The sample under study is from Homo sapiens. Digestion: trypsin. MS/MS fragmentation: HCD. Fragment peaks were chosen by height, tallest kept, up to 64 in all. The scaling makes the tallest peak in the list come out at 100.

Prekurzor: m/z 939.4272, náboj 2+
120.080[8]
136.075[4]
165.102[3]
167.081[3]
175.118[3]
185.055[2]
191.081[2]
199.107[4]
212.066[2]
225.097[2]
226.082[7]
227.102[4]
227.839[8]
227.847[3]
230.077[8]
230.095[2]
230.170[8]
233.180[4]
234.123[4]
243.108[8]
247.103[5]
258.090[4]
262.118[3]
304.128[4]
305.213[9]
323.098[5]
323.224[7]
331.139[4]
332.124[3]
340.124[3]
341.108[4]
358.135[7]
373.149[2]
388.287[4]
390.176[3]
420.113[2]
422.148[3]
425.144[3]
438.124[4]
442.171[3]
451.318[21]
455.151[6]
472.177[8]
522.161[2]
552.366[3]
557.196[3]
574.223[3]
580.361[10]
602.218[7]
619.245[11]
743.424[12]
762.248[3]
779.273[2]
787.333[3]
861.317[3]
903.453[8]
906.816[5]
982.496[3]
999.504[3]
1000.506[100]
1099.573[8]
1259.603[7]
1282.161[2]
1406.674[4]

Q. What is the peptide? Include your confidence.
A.
  DNQNFC[Carbamidomethyl]VPC[Carbamidomethyl]YEK[TMTpro] (99%)

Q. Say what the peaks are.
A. 120.080 -> imm F; 136.075 -> imm Y; 212.066 -> b2-H2O; 230.077 -> b2; 230.095 -> int. PC[Carbamidomethyl]-CO; 234.123 -> int. NF-CO; 243.108 -> int. NQ; 258.090 -> int. PC[Carbamidomethyl]; 262.118 -> int. NF; 305.213 -> whole tag; 340.124 -> b3-H2O; 341.108 -> b3-NH3; 358.135 -> b3; 390.176 -> int. QNF; 422.148 -> int. NFC[Carbamidomethyl]; 451.318 -> y1; 455.151 -> b4-NH3; 472.177 -> b4; 580.361 -> y2; 602.218 -> b5-NH3; 619.245 -> b5; 743.424 -> y3; 762.248 -> b6-NH3; 779.273 -> b6; 861.317 -> b7-NH3; 903.453 -> y4; 982.496 -> y5-H2O; 1000.506 -> y5; 1099.573 -> y6; 1259.603 -> y7; 1406.674 -> y8

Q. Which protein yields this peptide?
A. Four and a half LIM domains protein 2 (FHL2, Q14192), residues 145 to 156.